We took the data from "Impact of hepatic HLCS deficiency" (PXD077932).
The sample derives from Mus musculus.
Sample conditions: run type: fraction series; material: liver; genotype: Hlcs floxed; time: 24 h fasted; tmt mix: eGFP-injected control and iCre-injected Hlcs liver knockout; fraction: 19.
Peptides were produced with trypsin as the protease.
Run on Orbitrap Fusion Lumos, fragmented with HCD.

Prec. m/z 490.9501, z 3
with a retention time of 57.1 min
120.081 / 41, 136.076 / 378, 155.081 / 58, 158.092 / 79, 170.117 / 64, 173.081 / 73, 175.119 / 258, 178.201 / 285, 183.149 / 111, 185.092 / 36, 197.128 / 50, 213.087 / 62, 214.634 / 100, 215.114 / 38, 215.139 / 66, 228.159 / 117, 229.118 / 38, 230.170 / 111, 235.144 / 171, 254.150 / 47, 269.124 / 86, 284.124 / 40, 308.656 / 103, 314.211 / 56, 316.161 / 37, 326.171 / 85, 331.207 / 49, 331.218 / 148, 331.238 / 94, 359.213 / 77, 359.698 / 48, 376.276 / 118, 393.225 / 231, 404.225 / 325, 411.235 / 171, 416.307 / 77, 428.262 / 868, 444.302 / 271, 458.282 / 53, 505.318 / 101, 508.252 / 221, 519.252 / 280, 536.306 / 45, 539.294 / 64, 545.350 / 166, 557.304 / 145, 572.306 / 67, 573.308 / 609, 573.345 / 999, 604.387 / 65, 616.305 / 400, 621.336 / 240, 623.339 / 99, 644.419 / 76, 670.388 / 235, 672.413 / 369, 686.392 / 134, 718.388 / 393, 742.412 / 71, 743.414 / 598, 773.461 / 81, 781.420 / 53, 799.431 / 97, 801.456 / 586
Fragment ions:
  175.119 y1+ +R
  331.207 y3+ +GV
  428.262 y4+ +P
  214.634 y4++
  557.304 y5+ +E
  670.388 y6+ +I
  799.431 y7+ +E
  331.218 b1+ +[+229.1629]-T
  444.302 b2+ +L
  573.345 b3+ +E
  672.413 b4+ +V
  801.456 b5+ +E
  158.092 y1-NH3+
  411.235 y4-NH3+
  539.294 y5-H2O+
  781.420 y7-H2O+
  416.307 a2+
  545.350 a3+
  644.419 a4+
  773.461 a5+
  155.081 int PG
  229.118 int EV
  254.150 int PGV
  284.124 int EPG
  230.170 whole tag
Candidate peptides:
  [+229.1629]-TLEVEIEPGVR - very strong, 99%
PTMs: a TMT 6/10/11-plex tag on the N-terminus | Calculated mass: 1469.8292 Da | Precursor mass error: -0.5 ppm | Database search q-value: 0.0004 | Source protein: DnaJ homolog subfamily B member 11 (Dnajb11, Q99KV1)